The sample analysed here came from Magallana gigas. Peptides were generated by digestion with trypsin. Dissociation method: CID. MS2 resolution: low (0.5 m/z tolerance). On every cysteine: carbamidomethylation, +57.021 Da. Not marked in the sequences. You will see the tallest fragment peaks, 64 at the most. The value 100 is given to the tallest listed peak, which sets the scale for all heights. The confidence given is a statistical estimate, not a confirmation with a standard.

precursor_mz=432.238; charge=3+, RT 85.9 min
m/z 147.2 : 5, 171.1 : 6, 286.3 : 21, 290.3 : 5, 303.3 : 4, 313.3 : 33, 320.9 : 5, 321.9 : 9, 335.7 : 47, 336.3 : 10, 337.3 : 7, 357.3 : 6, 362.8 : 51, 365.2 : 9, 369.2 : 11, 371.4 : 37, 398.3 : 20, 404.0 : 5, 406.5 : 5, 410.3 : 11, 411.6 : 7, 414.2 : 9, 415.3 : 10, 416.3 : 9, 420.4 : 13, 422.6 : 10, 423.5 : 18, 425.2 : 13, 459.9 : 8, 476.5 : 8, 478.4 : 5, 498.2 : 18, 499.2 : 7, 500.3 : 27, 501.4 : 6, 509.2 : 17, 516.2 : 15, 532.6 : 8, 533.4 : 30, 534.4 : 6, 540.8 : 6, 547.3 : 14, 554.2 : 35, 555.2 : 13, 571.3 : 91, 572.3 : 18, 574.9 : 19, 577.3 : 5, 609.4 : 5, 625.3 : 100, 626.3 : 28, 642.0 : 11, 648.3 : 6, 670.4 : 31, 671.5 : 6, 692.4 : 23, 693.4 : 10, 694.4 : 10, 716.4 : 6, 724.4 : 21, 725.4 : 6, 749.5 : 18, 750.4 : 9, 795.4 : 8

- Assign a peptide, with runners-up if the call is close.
  RVIMAVAEFMK
Match confidence: very strong, 99%

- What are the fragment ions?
  y(1) at 147.2, b(5)(2+) at 286.3, y(5)(2+) at 313.3, b(6)(2+) at 335.7, y(6)(2+) at 362.8, b(3) at 369.2, b(7)(2+) at 371.4, y(7)(2+) at 398.3, y(3) at 425.2, b(4) at 500.3, b(4) M+1 at 501.4, b(9)(2+) at 509.2, y(4) at 554.2, y(4) M+1 at 555.2, b(5) at 571.3, b(5) M+1 at 572.3, b(10)(2+) at 574.9, y(5) at 625.3, y(5) M+1 at 626.3, b(6) at 670.4, b(6) M+1 at 671.5, y(6) at 724.4, y(6) M+1 at 725.4, y(7) at 795.4

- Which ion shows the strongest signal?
  The peak at m/z 625.3 is assigned to y(5), which represents the last 5 residues (AEFMK), charge 1+.

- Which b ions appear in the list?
  b3, b4, b5, b6, b7, b9 and b10.

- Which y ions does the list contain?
  y1, y3, y4, y5, y6 and y7.